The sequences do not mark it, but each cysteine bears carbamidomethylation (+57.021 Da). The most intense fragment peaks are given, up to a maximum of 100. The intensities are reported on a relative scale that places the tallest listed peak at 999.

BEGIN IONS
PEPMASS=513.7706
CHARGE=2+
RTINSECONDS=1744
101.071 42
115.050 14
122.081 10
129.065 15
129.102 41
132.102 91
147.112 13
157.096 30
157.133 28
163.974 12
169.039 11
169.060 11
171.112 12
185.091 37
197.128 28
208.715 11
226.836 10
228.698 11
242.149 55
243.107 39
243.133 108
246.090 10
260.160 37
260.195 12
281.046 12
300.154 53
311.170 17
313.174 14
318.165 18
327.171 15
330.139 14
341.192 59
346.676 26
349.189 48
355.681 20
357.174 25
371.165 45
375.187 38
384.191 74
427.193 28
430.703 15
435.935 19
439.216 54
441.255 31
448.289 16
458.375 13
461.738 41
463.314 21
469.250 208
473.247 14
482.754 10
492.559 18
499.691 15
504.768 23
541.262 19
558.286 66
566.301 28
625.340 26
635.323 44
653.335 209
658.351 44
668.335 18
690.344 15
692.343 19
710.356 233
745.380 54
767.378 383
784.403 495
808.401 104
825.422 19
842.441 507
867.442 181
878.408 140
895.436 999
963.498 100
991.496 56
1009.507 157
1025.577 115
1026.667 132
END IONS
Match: SPRQPSGGQI
Match probability: 0.99
Runners-up: -
Modified residues: none | Formula: C42H71N15O15 | Precursor mass error: +1.2 ppm | Bond coverage: 8 of 9 | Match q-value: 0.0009 | Taxon: Homo sapiens | Observed mass: 1025.527 Da | Order not shown by the fragments: S1-P2
Annotation:
* 101.071 = imm Q
* 115.050 = internal-GG
* 132.102 = y_1
* 157.096 = a_2
* 185.091 = b_2
* 242.149 = y_2-18
* 243.107 = internal-GGQ
* 243.133 = y_2-17
* 260.160 = y_2
* 300.154 = y_3-17
* 318.165 = b_6-18^2+
* 327.171 = b_6^2+
* 330.139 = internal-SGGQ
* 341.192 = b_3
* 346.676 = b_7-18^2+
* 355.681 = b_7^2+
* 357.174 = y_4-17
* 375.187 = b_8-18^2+
* 384.191 = b_8^2+
* 427.193 = internal-PSGGQ
* 439.216 = b_9-18^2+
* 441.255 = a_4
* 461.738 = y_9-17^2+
* 469.250 = b_4
* 504.768 = p-18^2+
* 541.262 = y_6-17
* 558.286 = y_6
* 566.301 = b_5
* 625.340 = a_6
* 635.323 = b_6-18
* 653.335 = b_6
* 668.335 = y_7-18
* 692.343 = b_7-18
* 710.356 = b_7
* 767.378 = b_8
* 825.422 = y_8-17
* 842.441 = y_8
* 867.442 = a_9
* 878.408 = b_9-17
* 895.436 = b_9

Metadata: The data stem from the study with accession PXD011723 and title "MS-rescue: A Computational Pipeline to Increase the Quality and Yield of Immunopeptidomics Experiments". The origin of the sample is Homo sapiens. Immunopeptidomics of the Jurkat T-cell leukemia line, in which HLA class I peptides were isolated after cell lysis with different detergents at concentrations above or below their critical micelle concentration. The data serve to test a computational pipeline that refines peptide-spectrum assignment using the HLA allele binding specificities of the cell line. Recorded for this sample: strain: Jurkat; material: cells; health: T-cell acute lymphoblastic leukemia; treatment: lysis with sodium deoxycholate; dose: 0.25% (w/v); extract: HLA class I immunoprecipitation (W6/32); fraction: pooled even fractions. The peptides went into the measurement without being digested by a protease. Instrument | Orbitrap Fusion Lumos.